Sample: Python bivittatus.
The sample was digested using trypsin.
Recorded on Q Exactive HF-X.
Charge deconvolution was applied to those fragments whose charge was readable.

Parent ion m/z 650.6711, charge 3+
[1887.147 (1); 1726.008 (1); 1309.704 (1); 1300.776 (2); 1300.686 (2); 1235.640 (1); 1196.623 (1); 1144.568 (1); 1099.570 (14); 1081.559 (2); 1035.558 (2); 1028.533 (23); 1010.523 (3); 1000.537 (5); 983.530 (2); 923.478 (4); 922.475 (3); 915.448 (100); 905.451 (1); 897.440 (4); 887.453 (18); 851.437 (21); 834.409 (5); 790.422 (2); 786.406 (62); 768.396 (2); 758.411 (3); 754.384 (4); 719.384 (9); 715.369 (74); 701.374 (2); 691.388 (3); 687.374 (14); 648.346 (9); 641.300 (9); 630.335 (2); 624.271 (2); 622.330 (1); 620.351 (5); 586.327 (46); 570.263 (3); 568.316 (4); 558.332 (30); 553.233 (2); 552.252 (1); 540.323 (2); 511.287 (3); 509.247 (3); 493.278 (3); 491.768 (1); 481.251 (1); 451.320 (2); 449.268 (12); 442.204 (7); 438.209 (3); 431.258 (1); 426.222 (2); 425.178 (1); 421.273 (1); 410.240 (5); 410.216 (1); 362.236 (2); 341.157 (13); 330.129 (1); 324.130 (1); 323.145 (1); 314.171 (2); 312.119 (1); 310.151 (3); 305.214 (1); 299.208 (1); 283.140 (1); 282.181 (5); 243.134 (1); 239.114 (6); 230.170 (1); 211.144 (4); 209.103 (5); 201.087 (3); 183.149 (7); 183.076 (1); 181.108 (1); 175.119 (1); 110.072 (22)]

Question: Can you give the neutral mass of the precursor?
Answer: Evaluating 3 × (m/z − 1.00728) gives 1948.991 Da.

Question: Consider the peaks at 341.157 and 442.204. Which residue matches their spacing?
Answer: The two peaks differ by 101.047; this matches threonine (T), residue mass 101.048.

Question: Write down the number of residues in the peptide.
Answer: 16 residues.

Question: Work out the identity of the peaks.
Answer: 341.157 y3, 442.204 y4, 570.263 y5, 641.300 y6, 754.384 y7, 851.437 y8, 426.222 y8²⁺, 922.475 y9, 1035.558 y10, 1235.640 y12, 362.236 b1, 449.268 b2, 586.327 b3, 715.369 b4, 786.406 b5, 915.448 b6, 1028.533 b7, 1099.570 b8, 1196.623 b9, 1309.704 b10, 323.145 y3-H2O, 324.130 y3-NH3, 425.178 y4-NH3, 552.252 y5-H2O, 553.233 y5-NH3, 624.271 y6-NH3, 834.409 y8-NH3, 905.451 y9-NH3, 431.258 b2-H2O, 568.316 b3-H2O, 768.396 b5-H2O, 897.440 b6-H2O, 1010.523 b7-H2O, 1081.559 b8-H2O, 421.273 a2, 558.332 a3, 687.374 a4, 758.411 a5, 887.453 a6, 1000.537 a7, 181.108 int(HA-CO), 183.076 int(EA-H2O), 183.149 int(PL-CO), 201.087 int(EA), 209.103 int(HA), 211.144 int(PL), 239.114 int(TH), 243.134 int(EL), 282.181 int(LAP), 310.151 int(THA), 312.119 int(EAE-H2O), 314.171 int(AEL), 330.129 int(EAE), 410.240 int(PLAQ), 438.209 int(AQTH), 511.287 int(PLAQT), 648.346 int(PLAQTH), 110.072 immonium H, 305.214 tag ion

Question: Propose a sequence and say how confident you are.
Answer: [TMTpro]-GSHEAELAPLAQTHAN
Probability correct: 0.99

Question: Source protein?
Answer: Myoglobin (MB, A0A9F2N9H4), residues 81 to 96.

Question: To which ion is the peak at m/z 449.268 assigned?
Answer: m/z 449.268 is assigned as b2, that is, the first 2 residues (GS), charge 1+.